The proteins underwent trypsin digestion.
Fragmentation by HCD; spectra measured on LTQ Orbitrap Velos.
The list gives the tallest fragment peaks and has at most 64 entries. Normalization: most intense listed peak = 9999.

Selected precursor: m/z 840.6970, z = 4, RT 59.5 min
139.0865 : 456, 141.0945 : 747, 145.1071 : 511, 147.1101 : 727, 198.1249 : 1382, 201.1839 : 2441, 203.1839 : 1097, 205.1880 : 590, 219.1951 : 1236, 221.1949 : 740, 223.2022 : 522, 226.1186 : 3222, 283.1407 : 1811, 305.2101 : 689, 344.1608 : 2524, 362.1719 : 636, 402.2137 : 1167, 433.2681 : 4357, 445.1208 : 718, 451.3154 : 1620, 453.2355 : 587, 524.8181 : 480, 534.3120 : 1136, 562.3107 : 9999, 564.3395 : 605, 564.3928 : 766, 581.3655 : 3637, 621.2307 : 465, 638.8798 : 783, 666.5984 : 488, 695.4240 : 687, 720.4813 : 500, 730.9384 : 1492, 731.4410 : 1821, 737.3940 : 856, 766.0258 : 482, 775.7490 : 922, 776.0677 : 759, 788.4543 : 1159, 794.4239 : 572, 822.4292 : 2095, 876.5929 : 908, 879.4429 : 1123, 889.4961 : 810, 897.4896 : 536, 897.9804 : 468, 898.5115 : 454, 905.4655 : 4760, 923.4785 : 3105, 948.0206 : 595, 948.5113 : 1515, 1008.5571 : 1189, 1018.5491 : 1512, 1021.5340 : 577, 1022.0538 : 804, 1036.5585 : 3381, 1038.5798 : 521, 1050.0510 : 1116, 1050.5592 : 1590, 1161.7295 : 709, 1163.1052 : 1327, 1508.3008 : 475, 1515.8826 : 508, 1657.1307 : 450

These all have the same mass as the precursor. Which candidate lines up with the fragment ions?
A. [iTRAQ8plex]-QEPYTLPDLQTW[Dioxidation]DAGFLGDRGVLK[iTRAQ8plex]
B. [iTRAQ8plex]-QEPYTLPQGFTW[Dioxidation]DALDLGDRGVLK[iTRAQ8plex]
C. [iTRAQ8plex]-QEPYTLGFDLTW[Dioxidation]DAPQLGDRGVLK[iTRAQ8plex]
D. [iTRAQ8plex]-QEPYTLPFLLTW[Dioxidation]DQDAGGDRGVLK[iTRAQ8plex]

B

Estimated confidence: 90%
Identified fragments: y1 (451.3154) | y2 (564.3928) | y4 (720.4813) | y5 (876.5929) | y7(2+) (524.8181) | y8 (1161.7295) | y8(2+) (581.3655) | y9(2+) (638.8798) | y10(2+) (695.4240) | y11(2+) (730.9384) | y12(2+) (788.4543) | y13(2+) (897.4896) | y14(2+) (948.0206) | y15(2+) (1021.5340) | y16(2+) (1050.0510) | b1 (433.2681) | b2 (562.3107) | b4 (822.4292) | b5 (923.4785) | b6 (1036.5585) | b5-H2O (905.4655) | b6-H2O (1018.5491) | a2 (534.3120) | a4 (794.4239) | a6 (1008.5571) | int. PQ-CO (198.1249) | int. PQ (226.1186) | int. PQG (283.1407) | int. PYT-H2O (344.1608) | int. PYT (362.1719) | whole tag (305.2101) | y11(2+)+i (731.4410) | y13(2+)+i (897.9804) | y16(2+)+i (1050.5592)